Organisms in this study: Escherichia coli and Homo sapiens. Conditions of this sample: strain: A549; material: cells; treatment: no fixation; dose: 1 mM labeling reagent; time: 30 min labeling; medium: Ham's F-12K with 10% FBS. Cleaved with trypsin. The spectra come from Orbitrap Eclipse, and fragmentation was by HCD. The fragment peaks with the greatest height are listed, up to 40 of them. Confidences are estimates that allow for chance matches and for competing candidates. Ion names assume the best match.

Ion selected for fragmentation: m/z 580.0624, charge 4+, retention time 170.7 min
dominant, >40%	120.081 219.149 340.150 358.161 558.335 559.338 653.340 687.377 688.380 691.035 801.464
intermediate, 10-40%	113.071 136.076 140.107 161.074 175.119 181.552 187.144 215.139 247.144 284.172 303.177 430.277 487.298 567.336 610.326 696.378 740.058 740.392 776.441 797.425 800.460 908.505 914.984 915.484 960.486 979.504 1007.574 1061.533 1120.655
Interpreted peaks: [(120.081, "immonium F"), (136.076, "immonium Y"), (175.119, "y1"), (219.149, "a2"), (247.144, "b2"), (284.172, "y4^2"), (430.277, "y3"), (567.336, "y4"), (610.326, "y15^3"), (653.340, "y16^3"), (691.035, "y17^3"), (696.378, "y5"), (740.058, "y18^3"), (740.392, "y18^3 M+1"), (797.425, "y6"), (914.984, "y15^2"), (915.484, "y15^2 M+1"), (960.486, "y7"), (979.504, "y16^2"), (1061.533, "y8")]
Putative peptide: VFLENVIRDAVTYTEHAK(prop)R
Posterior probability: 0.90
Alternatives: none close
Chemical formula: C104H165N29O31
Theoretical neutral mass: 2316.2226 Da
Matched intensity: 54%
Backbone bonds with an ion: 11 of 18
Protein's organism: Homo sapiens
Stretches of unproven order: N5-V11, A17-K18